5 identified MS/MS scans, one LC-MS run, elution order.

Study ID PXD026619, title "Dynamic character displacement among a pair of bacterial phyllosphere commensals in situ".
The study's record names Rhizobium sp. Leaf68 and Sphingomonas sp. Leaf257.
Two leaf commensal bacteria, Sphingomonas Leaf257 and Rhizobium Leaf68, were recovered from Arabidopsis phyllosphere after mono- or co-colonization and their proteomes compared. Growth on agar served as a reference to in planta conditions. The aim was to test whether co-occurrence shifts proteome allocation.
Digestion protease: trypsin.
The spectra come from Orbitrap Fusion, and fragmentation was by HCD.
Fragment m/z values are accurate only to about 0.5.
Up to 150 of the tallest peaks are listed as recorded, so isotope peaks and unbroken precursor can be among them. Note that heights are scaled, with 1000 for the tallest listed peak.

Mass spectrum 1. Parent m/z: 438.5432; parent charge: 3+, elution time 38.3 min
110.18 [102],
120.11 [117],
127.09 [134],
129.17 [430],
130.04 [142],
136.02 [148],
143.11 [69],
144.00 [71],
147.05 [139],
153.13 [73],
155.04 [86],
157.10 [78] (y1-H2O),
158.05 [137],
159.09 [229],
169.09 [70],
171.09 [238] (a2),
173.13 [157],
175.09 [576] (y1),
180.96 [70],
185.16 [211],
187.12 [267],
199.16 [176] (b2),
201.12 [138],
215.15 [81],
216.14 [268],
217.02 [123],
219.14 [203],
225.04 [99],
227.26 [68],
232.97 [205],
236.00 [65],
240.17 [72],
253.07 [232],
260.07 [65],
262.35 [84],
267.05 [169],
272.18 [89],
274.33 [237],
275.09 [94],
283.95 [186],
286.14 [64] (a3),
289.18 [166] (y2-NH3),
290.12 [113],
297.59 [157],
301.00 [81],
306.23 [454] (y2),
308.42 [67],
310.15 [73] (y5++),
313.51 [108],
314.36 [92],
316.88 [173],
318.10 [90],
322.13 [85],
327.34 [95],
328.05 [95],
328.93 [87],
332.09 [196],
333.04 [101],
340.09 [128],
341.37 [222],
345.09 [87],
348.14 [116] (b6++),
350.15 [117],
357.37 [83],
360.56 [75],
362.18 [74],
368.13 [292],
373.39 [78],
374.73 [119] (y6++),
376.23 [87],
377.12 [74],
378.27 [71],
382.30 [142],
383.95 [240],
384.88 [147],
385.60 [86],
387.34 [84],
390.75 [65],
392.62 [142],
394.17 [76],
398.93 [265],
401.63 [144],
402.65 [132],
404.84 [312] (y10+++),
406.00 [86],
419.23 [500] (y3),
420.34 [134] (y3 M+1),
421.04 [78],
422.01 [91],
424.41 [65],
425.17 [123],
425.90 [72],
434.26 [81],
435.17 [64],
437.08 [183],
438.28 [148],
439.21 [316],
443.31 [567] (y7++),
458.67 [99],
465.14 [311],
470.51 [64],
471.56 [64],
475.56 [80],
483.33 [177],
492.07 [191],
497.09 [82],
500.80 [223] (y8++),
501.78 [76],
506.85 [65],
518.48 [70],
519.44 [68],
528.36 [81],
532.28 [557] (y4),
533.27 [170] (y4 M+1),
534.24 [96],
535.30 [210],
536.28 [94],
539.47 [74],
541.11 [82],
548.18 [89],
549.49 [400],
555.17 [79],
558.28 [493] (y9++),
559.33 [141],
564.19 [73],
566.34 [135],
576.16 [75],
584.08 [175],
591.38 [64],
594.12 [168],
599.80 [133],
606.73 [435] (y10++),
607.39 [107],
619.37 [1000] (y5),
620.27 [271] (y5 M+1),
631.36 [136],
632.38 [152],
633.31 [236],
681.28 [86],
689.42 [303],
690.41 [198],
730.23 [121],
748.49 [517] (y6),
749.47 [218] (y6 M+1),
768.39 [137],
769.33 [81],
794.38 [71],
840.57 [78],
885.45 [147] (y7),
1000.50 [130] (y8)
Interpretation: TPDDHESLLMR
Match confidence: 99%

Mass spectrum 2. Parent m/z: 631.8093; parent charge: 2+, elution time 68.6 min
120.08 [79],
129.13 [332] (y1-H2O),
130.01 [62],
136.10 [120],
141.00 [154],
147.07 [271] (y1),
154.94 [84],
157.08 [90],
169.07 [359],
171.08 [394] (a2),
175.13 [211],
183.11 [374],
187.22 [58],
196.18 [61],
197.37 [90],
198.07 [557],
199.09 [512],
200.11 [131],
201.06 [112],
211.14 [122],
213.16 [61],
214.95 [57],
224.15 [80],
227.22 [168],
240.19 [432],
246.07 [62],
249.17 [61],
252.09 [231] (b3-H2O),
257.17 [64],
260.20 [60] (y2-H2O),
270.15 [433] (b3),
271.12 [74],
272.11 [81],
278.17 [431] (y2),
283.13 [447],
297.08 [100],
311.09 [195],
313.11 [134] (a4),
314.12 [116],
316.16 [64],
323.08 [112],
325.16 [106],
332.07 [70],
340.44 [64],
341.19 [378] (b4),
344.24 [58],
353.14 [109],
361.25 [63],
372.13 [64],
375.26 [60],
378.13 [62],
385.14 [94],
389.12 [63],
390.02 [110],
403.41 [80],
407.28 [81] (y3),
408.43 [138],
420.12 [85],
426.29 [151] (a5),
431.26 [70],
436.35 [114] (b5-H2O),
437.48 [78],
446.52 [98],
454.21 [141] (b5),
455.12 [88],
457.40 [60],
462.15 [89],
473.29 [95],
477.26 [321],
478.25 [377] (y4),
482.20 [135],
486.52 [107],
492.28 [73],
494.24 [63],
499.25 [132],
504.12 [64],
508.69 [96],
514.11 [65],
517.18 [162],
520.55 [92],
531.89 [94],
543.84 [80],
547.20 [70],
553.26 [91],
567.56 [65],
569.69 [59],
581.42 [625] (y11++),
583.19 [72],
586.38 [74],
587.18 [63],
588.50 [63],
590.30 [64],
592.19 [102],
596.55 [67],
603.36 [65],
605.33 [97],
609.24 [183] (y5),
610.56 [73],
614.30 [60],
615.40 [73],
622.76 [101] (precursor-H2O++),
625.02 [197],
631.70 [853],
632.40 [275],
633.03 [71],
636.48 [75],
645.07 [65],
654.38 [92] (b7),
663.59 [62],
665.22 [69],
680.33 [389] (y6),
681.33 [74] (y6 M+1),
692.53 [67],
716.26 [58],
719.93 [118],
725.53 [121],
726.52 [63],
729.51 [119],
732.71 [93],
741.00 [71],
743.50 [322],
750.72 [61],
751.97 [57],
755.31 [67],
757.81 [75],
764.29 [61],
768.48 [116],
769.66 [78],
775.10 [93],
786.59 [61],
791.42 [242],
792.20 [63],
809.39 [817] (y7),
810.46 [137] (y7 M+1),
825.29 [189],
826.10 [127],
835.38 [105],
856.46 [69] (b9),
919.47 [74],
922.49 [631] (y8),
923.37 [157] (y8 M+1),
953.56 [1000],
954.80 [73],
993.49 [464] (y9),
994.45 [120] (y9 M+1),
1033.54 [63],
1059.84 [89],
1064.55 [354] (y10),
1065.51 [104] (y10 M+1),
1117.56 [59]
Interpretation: TPAALEAMAEMK
Match confidence: 99%

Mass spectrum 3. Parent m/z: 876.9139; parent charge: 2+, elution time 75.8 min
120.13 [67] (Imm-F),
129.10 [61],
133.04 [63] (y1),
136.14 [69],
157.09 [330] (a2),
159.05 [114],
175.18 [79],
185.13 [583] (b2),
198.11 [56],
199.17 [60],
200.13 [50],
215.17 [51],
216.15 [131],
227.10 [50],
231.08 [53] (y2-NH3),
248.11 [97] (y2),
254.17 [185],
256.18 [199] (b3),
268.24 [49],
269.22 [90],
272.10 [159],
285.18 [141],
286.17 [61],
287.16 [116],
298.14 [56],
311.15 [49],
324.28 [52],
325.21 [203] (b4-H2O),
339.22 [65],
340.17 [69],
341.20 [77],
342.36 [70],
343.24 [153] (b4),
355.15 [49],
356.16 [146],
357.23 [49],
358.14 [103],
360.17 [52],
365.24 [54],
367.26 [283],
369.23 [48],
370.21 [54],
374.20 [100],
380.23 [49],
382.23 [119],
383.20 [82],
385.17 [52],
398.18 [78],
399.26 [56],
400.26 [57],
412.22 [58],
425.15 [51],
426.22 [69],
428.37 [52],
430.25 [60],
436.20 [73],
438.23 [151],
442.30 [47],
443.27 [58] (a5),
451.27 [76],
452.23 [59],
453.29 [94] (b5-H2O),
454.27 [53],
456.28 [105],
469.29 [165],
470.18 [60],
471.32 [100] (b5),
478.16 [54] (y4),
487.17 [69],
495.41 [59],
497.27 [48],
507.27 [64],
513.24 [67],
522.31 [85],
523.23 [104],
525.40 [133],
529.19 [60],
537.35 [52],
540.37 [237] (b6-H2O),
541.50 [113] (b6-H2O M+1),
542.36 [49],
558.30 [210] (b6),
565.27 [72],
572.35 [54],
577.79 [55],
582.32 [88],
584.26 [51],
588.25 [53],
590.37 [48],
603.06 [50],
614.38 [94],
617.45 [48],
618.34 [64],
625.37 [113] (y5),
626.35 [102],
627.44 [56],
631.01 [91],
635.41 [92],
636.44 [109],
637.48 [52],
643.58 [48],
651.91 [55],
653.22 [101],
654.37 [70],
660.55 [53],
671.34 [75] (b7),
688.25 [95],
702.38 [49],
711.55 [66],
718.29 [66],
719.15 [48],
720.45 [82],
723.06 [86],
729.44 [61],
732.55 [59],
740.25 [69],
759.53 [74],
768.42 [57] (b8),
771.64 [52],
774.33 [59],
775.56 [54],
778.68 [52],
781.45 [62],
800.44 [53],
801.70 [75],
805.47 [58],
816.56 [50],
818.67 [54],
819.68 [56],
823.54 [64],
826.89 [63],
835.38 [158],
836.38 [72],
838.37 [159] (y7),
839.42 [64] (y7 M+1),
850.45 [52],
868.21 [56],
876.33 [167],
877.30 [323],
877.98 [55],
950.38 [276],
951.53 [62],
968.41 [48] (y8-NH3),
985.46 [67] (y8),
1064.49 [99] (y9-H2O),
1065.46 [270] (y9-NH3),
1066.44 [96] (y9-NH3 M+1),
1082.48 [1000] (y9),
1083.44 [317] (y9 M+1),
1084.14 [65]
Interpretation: ALASQSLPFGRFDDDN
Match confidence: 99%

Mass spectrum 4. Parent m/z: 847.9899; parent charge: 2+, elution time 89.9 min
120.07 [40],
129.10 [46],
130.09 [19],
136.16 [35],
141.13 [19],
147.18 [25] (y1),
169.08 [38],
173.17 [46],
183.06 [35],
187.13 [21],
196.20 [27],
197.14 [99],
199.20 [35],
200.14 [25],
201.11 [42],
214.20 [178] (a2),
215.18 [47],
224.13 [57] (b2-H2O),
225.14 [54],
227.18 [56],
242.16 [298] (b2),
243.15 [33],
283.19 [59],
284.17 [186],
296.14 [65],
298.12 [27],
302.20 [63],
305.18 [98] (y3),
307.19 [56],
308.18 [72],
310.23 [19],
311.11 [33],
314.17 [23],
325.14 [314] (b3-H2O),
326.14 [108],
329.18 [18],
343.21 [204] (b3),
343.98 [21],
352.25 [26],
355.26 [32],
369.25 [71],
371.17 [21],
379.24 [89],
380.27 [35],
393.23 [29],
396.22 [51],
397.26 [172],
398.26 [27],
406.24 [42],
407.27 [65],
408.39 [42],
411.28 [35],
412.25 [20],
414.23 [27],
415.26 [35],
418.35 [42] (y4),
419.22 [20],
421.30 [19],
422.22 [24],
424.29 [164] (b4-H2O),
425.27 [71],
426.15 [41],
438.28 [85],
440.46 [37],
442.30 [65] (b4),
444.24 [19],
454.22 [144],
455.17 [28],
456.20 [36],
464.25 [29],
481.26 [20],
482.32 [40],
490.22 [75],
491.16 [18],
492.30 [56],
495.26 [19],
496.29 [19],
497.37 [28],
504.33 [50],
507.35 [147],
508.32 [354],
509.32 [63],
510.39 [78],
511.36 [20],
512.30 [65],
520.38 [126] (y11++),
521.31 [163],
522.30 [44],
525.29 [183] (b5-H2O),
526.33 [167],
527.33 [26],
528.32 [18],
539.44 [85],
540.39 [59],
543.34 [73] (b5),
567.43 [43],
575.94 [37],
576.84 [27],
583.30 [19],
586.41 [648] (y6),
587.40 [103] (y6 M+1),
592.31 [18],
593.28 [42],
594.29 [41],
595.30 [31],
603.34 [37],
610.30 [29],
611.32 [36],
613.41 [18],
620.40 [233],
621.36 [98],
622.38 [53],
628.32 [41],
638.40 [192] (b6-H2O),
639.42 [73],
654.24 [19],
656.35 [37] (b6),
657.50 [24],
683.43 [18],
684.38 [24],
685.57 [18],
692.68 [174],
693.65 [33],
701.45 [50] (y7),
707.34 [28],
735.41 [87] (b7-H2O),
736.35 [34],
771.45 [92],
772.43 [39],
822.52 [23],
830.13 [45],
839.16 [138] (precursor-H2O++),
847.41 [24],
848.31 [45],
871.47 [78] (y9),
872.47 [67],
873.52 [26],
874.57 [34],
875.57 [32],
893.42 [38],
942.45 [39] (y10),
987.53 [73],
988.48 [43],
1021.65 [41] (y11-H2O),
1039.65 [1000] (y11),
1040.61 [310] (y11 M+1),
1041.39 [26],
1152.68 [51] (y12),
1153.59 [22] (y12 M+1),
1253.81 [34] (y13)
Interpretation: QLTVTLPAGLDPAISAK
Match confidence: 99%

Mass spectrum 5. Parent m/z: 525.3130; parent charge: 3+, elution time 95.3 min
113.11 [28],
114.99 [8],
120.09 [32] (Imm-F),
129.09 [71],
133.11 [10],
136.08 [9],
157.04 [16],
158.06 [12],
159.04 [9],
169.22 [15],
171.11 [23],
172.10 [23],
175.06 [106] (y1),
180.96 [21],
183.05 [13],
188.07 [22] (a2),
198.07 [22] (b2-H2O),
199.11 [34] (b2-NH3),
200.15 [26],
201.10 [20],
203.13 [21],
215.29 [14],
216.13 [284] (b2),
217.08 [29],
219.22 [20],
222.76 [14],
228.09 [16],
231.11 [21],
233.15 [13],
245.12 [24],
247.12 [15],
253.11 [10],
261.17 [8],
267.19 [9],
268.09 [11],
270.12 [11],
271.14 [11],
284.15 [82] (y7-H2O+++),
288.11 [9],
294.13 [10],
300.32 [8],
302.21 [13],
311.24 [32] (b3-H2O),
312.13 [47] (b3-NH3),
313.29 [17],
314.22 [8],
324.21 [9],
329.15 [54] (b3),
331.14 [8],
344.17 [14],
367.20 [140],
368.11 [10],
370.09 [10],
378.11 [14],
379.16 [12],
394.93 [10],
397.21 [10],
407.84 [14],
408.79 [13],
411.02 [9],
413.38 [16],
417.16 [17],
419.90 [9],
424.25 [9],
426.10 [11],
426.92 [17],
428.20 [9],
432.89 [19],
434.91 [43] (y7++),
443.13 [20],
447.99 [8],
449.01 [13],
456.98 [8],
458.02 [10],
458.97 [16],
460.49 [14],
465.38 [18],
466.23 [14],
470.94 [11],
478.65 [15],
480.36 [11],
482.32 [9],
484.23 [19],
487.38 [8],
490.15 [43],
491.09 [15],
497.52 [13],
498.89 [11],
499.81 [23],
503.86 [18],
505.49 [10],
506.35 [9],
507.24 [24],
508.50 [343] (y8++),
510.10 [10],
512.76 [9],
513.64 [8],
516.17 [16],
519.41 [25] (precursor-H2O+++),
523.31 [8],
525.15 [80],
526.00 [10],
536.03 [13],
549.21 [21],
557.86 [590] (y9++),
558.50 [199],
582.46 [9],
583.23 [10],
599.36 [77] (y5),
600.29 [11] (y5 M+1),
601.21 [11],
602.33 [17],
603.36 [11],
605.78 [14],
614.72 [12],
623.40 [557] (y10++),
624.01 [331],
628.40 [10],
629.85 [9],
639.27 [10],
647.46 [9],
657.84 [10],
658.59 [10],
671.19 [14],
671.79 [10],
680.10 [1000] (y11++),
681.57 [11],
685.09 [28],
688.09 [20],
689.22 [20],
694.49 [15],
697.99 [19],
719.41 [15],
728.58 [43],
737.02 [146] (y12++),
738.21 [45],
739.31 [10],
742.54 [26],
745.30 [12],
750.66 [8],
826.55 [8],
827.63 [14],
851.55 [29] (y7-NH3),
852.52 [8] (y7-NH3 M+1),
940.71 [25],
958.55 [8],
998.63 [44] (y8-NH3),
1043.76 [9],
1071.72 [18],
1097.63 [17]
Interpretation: TNLMVFIRPTILR
Match confidence: 99%